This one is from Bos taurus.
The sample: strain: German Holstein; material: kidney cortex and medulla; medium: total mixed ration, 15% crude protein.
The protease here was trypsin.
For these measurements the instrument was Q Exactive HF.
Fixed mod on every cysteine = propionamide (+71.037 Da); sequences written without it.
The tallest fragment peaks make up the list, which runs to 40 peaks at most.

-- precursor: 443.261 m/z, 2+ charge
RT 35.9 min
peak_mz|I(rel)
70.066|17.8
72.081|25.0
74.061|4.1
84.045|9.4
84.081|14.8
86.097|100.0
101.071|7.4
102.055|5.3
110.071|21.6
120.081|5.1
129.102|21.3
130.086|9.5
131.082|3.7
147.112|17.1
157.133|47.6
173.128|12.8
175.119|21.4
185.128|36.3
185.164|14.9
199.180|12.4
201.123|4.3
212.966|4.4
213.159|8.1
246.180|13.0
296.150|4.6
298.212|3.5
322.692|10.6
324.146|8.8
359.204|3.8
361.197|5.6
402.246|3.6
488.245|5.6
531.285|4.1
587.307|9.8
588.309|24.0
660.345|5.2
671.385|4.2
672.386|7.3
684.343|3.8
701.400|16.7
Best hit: ALLGEVQR - 0.98
Mods: none | Chemical formula: C38H68N12O12 | Share of listed intensity explained: 54% | Cleavages seen: 5 of 7 | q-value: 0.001 | Taxon: Bos taurus | Neutral mass: 884.507 Da | Order not fixed by the main ion series: A1-L2, V6-Q7
Labelled peaks:
* 175.119 = y1 +R
* 402.246 = y3 +VQ
* 531.285 = y4 +E
* 588.309 = y5 +G
* 701.400 = y6 +L
* 185.128 = b2 +AL
* 298.212 = b3 +L
* 157.133 = a2
* 72.081 = imm. V
* 84.045 = imm. E-H2O
* 86.097 = imm. L/I
* 101.071 = imm. Q
* 102.055 = imm. E